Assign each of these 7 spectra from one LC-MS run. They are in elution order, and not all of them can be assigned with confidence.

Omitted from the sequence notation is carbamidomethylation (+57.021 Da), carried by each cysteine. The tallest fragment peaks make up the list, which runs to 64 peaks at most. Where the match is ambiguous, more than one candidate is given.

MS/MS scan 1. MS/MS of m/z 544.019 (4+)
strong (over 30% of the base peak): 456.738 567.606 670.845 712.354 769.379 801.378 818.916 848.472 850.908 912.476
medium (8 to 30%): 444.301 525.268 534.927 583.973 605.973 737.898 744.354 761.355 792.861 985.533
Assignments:
- y4, 444.301
- y8, 912.476
- y8²⁺, 456.738
- y9²⁺, 525.268
- y12²⁺, 670.845
- y13²⁺, 744.354
- y14²⁺, 801.378
- y15²⁺, 850.908
- y15³⁺, 567.606
- y8-CH4SO, 848.472
- y9-CH4SO, 985.533
- y13-CH4SO²⁺, 712.354
- y14-CH4SO²⁺, 769.379
- y14-NH3²⁺, 792.861
- y15-CH4SO²⁺, 818.916
Proposed sequence: DLMIVNM(ox)GPHHPSM(ox)HGVLR (prob. 0.90)
Modifications: oxidation on M7 and oxidation on M14 | Precursor neutral mass: 2172.047 Da | Order not fixed by the main ion series: D1-I4, G8-H10, P12-H15, G16-R19

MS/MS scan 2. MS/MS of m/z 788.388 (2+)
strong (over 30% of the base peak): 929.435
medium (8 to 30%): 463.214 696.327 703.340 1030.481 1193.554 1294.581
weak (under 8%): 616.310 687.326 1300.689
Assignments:
- y6, 616.310
- y7, 703.340
- y9, 929.435
- y10, 1030.481
- y11, 1193.554
- y12, 1294.581
- y13²⁺, 696.327
- y13-H2O²⁺, 687.326
Proposed sequence: ALPTYTPESPGDATR (prob. 0.99)
Modifications: none | Precursor neutral mass: 1574.761 Da | Order not fixed by the main ion series: A1-L2, P7-E8, P10-R15

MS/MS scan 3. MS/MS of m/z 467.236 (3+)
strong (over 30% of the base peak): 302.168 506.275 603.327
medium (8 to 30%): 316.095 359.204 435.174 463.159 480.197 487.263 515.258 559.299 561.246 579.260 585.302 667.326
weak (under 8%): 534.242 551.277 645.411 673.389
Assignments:
- y3, 359.204
- y4, 506.275
- y5, 603.327
- y5²⁺, 302.168
Proposed sequence: (ac)-MSIGHSAAPFSPR (prob. 0.75)
Precursor neutral mass: 1398.686 Da

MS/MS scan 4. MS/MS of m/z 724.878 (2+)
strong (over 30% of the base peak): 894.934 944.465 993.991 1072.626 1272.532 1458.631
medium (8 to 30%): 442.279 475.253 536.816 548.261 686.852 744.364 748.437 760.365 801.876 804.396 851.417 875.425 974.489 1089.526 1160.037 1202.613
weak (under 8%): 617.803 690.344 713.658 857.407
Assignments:
- y6, 690.344
- y7, 804.396
- y8, 875.425
- y9, 974.489
- y10, 1089.526
- y11, 1202.613
- b4, 475.253
- y8-H2O, 857.407
Proposed sequence: FVIDVANTM(ox)KPTP (prob. 0.99)
Modifications: oxidation on M9 | Precursor neutral mass: 1447.741 Da | Order not fixed by the main ion series: F1-V2, T8-P13

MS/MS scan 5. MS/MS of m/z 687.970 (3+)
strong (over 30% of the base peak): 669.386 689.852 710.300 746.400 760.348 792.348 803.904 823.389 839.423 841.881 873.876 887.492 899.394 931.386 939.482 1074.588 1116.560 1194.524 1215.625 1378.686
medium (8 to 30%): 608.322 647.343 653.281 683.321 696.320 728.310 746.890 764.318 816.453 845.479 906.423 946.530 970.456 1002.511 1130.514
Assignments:
- y5, 653.281
- y6, 710.300
- y7, 823.389
- y10, 1194.524
- y12²⁺, 728.310
- y14²⁺, 792.348
- y15²⁺, 873.876
- y16²⁺, 931.386
- y8-CH4SO, 906.423
- y10-CH4SO, 1130.514
- y14-CH4SO²⁺, 760.348
- y15-CH4SO²⁺, 841.881
- y16-CH4SO²⁺, 899.394
- b13-H2O²⁺, 696.320
Proposed sequence: SLDYGANFSHM(ox)LGFDDEK (prob. 0.90)
Modifications: oxidation on M11 | Precursor neutral mass: 2060.888 Da | Order not fixed by the main ion series: S1-L2, G5-A6, N7-F8, S9-M11, F14-K18

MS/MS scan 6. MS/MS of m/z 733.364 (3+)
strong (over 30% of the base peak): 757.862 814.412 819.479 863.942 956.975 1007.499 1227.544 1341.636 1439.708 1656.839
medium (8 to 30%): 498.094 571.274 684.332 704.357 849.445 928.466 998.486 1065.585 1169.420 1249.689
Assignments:
- y11²⁺, 684.332
- y12²⁺, 757.862
- y13²⁺, 814.412
- y14²⁺, 863.942
- y15²⁺, 928.466
- y16²⁺, 956.975
- y17²⁺, 1007.499
- y18³⁺, 704.357
- b6, 571.274
- y17-H2O²⁺, 998.486
Proposed sequence: SPTGEVIFGGETMRFWDLR (prob. 0.90)
Modifications: none | Precursor neutral mass: 2197.070 Da | Order not fixed by the main ion series: G9-R19

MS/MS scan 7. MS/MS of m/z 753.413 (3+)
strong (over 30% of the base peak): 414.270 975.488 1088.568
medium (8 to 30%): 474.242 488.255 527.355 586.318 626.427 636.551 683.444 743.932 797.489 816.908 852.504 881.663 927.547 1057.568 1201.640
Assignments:
- y4, 414.270
- y5, 527.355
- y6, 626.427
- y7, 683.444
- y8, 797.489
- y10, 1057.568
- b9, 975.488
- b10, 1088.568
- b11, 1201.640
- b15²⁺, 816.908
Proposed sequence: TTDGKPFVELLMENGVIPGIK (prob. 0.90)
Modifications: none | Precursor neutral mass: 2257.217 Da | Order not fixed by the main ion series: T1-E9, M12-E13, P18-K21

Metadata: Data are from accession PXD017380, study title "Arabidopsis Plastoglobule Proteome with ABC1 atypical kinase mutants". Species: Arabidopsis thaliana. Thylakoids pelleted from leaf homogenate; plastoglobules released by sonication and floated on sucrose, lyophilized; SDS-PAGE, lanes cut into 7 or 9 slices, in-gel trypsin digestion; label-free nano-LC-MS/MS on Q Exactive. Recorded for this sample: strain: Col-0; time: 2.5 weeks growth; medium: soil, 16 hour photoperiod. Cleaved with trypsin. Spectrometer: Q Exactive.